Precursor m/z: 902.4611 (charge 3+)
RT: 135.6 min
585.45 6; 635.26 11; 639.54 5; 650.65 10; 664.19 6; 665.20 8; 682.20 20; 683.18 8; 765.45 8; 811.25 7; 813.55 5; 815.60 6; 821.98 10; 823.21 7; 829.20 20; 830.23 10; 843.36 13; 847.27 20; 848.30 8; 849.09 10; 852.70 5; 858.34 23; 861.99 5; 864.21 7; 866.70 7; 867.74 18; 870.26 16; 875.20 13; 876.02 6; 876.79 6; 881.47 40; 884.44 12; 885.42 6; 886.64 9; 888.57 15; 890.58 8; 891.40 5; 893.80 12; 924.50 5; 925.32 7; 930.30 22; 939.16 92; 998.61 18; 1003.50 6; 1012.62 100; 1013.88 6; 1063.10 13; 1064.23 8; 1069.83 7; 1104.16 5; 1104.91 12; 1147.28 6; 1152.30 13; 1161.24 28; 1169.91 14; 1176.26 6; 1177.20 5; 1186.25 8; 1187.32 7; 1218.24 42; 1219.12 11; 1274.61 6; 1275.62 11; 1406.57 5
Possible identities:
- [+229.1629]-SGSSSPDSEITELK[+229.1629]FPSINHD, almost certain
Modified residues: a TMT 6/10/11-plex tag on the N-terminus and a TMT 6/10/11-plex tag on K14
Calculated mass: 2704.3597 Da
Intensity explained: 51%
Backbone bonds with an ion: 12 of 20
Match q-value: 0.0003
Protein match: CTP synthase 1 (CTPS1, P17812)
Location: 571-591
Taxon: Homo sapiens
Residues whose order the peaks leave open: S1-S5, P6-D7, T11-E12, L13-K14, P16-S17
Explained peaks:
585.45 6 unassigned; 635.26 11 b5; 639.54 5 unassigned; 650.65 10 unassigned; 664.19 6 y6-H2O; 665.20 8 y6-NH3; 682.20 20 y6; 683.18 8 y6 isotope; 765.45 8 y11++; 811.25 7 y7-H2O; 813.55 5 unassigned; 815.60 6 unassigned; 821.98 10 y12++; 823.21 7 unassigned; 829.20 20 y7; 830.23 10 y7 isotope; 843.36 13 unassigned; 847.27 20 b7; 848.30 8 b7 isotope; 849.09 10 unassigned; 852.70 5 unassigned; 858.34 23 b20+++; 861.99 5 unassigned; 864.21 7 unassigned; 866.70 7 unassigned; 867.74 18 unassigned; 870.26 16 unassigned; 875.20 13 unassigned; 876.02 6 unassigned; 876.79 6 unassigned; 881.47 40 unassigned; 884.44 12 unassigned; 885.42 6 unassigned; 886.64 9 y13++; 888.57 15 unassigned; 890.58 8 unassigned; 891.40 5 unassigned; 893.80 12 unassigned; 924.50 5 unassigned; 925.32 7 unassigned; 930.30 22 unassigned; 939.16 92 b14++; 998.61 18 unassigned; 1003.50 6 unassigned; 1012.62 100 b15++; 1013.88 6 unassigned; 1063.10 13 unassigned; 1064.23 8 unassigned; 1069.83 7 unassigned; 1104.16 5 unassigned; 1104.91 12 b17++; 1147.28 6 unassigned; 1152.30 13 unassigned; 1161.24 28 b18++; 1169.91 14 unassigned; 1176.26 6 unassigned; 1177.20 5 unassigned; 1186.25 8 unassigned; 1187.32 7 unassigned; 1218.24 42 b19++; 1219.12 11 unassigned; 1274.61 6 unassigned; 1275.62 11 unassigned; 1406.57 5 b12

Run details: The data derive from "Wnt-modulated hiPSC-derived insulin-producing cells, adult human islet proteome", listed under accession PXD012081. The sample was sourced from Homo sapiens. Recorded for this sample: run type: fraction series; material: hiPSC-derived pancreatic endocrine cells and adult pancreatic islets (mixed in TMT pool); extract: basic pH reversed-phase peptide fraction. Proteolytic enzyme: trypsin. For these measurements the instrument was Orbitrap Fusion and fragmentation was done by CID. Expect fragment mass errors of up to 0.5 m/z.